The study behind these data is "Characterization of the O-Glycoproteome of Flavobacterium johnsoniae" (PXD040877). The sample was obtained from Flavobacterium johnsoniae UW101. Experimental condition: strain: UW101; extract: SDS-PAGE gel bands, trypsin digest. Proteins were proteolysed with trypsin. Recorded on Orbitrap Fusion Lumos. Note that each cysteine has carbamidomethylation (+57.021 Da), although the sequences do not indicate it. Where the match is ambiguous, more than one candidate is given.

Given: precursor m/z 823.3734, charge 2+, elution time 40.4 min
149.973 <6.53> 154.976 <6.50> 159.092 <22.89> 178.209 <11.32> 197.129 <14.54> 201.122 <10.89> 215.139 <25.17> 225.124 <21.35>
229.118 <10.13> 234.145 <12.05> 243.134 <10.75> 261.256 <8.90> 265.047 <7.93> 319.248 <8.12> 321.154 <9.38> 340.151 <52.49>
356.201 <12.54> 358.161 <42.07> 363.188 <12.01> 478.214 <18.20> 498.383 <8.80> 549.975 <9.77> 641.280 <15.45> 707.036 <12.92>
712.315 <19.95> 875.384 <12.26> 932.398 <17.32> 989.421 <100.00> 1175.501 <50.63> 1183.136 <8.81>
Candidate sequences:
  ELDLWGGYAYDESK - firm, 99%
PTMs: none
Elemental formula: C75H104N16O26
Calculated mass: 1644.7308 Da
Precursor error: +0.9 ppm
Share of listed intensity explained: 78%
Backbone bonds with an ion: 11 of 13
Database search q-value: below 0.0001
Protein: DUF2911 domain-containing protein (Fjoh_4199, A5FC63)
Residues: 126-139
Precursor neutral mass: 1644.732 Da
Peak assignments: 234.145 is y2 +SK, 363.188 is y3 +E, 478.214 is y4 +D, 641.280 is y5 +Y, 712.315 is y6 +A, 875.384 is y7 +Y, 932.398 is y8 +G, 989.421 is y9 +G, 1175.501 is y10 +W, 243.134 is b2 +EL, 358.161 is b3 +D, 225.124 is b2-H2O, 340.151 is b3-H2O, 215.139 is a2, 201.122 is internal LD-CO, 229.118 is internal LD, 159.092 is Imm-W